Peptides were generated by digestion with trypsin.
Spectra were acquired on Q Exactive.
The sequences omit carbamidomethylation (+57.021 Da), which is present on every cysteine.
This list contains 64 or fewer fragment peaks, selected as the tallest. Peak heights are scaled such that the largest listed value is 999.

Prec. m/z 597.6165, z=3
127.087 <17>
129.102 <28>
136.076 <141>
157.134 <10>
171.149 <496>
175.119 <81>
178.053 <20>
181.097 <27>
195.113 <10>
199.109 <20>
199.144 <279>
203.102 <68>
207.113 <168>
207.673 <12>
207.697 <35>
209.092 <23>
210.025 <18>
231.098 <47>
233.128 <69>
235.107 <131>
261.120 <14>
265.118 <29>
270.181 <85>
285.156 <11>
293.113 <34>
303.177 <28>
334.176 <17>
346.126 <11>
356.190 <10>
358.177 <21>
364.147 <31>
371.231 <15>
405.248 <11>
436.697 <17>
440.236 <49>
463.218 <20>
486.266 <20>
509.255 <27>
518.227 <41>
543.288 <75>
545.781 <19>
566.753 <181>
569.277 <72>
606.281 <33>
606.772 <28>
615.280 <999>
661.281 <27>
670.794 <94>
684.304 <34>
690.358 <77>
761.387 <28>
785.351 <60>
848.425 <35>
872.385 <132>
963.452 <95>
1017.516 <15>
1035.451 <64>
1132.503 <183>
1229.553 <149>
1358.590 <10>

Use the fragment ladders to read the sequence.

The precursor has m/z 597.6165 and charge 3+, which gives a neutral mass of 1789.828 Da.

The y ladder begins at 19.018 (water plus a proton) and is read from the C-terminus:
y1 175.119: +156.101 = R
y2 303.177: +128.058 = Q
y3 440.236: +137.059 = H
y4 569.277: +129.041 = E
y5 684.304: +115.027 = D
y6 785.351: +101.047 = T
y7 872.385: +87.034 = S
y8 1035.451: +163.066 = Y
y9 1132.503: +97.052 = P
y10 1229.553: +97.050 = P
y11 1358.590: +129.037 = E
Remaining mass between the last y ion and MH+: 432.24 = a gap (residues unknown)

b ions, from the N-terminus, starting at a proton (1.007):
b2 199.144: +198.137 = maybe V + V
b3 270.181: +71.037 = A

Between the cleavages of b 270.181 and y 1358.590, by the precursor mass: 163.07 = Y

Putting the steps together: (198.137 Da)AYEPPYSTDEHQR. This is not a full sequence.

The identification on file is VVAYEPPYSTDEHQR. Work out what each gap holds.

The gap of 198.137 is VV, calculated 198.137.
The peptide's calculated mass is 1789.827 Da.

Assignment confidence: 0.99
Assigned peaks: [(615.280, "y10++"), (171.149, "a2+"), (199.144, "b2+"), (1132.503, "y9+"), (566.753, "y9++"), (207.113, "int. AY-CO"), (1229.553, "y10+"), (136.076, "immonium Y"), (872.385, "y7+"), (235.107, "int. AY"), (670.794, "y11-H2O++"), (270.181, "b3+"), (175.119, "y1+"), (569.277, "y4+"), (1035.451, "y8+"), (785.351, "y6+"), (440.236, "y3+"), (518.227, "y8++"), (684.304, "y5+"), (293.113, "int. YE"), (364.147, "int. AYE"), (265.118, "int. YE-CO"), (303.177, "y2+"), (606.772, "y10-NH3++"), (661.281, "int. PPYSTD"), (358.177, "int. PPY"), (463.218, "int. VAYE"), (334.176, "int. VAY"), (436.697, "y7++"), (195.113, "int. PP"), (1358.590, "y11+")]
Likely co-fragmented peptide: TEDSAFGPVDR [z=2] - b2+ 231.098, b3+ 346.126, y4+ 486.266, y5+ 543.288, y6+ 690.358, y8+ 848.425, y9+ 963.452